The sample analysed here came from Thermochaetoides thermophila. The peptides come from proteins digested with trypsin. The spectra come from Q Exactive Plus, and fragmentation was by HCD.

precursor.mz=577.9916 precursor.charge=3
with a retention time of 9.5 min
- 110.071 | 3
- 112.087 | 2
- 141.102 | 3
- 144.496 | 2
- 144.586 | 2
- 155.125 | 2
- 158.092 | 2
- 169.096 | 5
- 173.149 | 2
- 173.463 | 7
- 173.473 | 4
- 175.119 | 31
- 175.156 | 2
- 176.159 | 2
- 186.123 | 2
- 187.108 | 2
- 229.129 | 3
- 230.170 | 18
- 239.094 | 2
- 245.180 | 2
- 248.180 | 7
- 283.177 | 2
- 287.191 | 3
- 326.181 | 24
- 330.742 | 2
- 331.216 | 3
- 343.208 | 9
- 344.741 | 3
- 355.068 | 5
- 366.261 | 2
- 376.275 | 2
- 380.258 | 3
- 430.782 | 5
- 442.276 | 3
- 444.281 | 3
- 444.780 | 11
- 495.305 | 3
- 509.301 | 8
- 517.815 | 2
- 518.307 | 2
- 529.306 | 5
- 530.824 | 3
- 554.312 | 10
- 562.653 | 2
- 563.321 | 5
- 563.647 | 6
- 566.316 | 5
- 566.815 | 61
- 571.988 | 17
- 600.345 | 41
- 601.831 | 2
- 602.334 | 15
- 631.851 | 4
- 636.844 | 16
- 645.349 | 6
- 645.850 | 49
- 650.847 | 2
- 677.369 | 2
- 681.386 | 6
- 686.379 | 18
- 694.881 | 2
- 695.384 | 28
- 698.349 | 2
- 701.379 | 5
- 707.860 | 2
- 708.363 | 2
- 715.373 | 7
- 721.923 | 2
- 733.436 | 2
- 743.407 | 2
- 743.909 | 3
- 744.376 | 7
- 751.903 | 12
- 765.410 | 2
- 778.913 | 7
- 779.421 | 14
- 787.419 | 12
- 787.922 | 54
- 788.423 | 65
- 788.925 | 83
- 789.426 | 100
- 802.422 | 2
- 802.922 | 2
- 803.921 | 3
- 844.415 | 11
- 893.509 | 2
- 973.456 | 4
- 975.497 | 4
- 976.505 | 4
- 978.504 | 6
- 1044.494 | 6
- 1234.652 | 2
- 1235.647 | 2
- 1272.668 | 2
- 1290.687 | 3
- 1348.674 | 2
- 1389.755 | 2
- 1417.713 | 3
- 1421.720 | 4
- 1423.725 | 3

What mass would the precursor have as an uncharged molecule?
In daltons, 1730.953, from (m/z − 1.00728) × 3.

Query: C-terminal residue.
The residue is arginine (R).

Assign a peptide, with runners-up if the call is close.
[TMT6plex]-TK[TMT6plex]AEEDASVPAR
Estimated confidence: 0.99
Close rivals: none in contention

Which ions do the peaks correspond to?
112.09	immonium R-NH3
141.10	internal PA-CO
158.09	y_1-NH3
169.10	internal PA
175.12	y_1
187.11	internal SV
229.13	y_2-NH3
230.17	cleaved tag
326.18	y_3-NH3
331.22	b_1
343.21	y_3
344.74	b_2 2+
380.26	b_3 2+
442.28	y_4
444.78	b_4 2+
509.30	b_5 2+
529.31	y_5
566.82	b_6 2+
571.99	p-H2O 3+
600.35	y_6
602.33	b_7 2+
636.84	b_8-H2O 2+
645.85	b_8 2+
686.38	b_9-H2O 2+
695.38	b_9 2+
698.35	y_7-NH3
701.38	y_11 2+
715.37	y_7
743.91	b_10 2+
779.42	b_11 2+
844.42	y_8
973.46	y_9
1044.49	y_10
1290.69	b_8
1389.76	b_9

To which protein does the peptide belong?
Folliculin-interacting protein N-terminal domain-containing protein (CTHT_0033520, G0S5T2, Chaetomium thermophilum), residues 573 to 584.

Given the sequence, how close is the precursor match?
A theoretical m/z of 577.9929 puts the error at -2.2 ppm.